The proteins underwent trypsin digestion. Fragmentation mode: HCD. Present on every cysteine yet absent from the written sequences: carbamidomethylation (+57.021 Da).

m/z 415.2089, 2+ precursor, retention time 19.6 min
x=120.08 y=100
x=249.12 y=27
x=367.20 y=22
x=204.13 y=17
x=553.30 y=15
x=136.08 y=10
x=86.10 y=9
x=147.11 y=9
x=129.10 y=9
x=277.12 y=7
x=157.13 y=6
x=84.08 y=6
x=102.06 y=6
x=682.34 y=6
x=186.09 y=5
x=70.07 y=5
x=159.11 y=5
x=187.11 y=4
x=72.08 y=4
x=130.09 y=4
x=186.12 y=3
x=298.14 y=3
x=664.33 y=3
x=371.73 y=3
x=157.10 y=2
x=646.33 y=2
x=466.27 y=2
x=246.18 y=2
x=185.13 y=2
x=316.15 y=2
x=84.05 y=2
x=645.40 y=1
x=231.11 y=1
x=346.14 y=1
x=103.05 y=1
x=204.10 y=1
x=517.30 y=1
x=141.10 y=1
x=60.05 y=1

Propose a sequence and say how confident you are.
FESVYGK (prob. 99%)

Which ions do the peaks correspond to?
60.05 [immonium S], 72.08 [immonium V], 84.05 [immonium E-H2O], 84.08 [immonium K-NH3], 102.06 [immonium E], 120.08 [immonium F], 129.10 [y1-H2O], 130.09 [y1-NH3], 136.08 [immonium Y], 147.11 [y1], 186.12 [y2-H2O], 187.11 [y2-NH3], 204.13 [y2], 249.12 [a2], 277.12 [b2], 298.14 [internal ESV-H2O], 316.15 [internal ESV], 346.14 [b3-H2O], 367.20 [y3], 466.27 [y4], 553.30 [y5], 664.33 [y6-H2O], 682.34 [y6]

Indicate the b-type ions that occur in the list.
b2.

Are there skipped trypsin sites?
There are none.

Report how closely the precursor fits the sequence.
That is an error of +1.8 ppm, since the calculated m/z is 415.2082.

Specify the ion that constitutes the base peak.
The m/z 120.08 peak is immonium F, meaning the immonium ion of phenylalanine.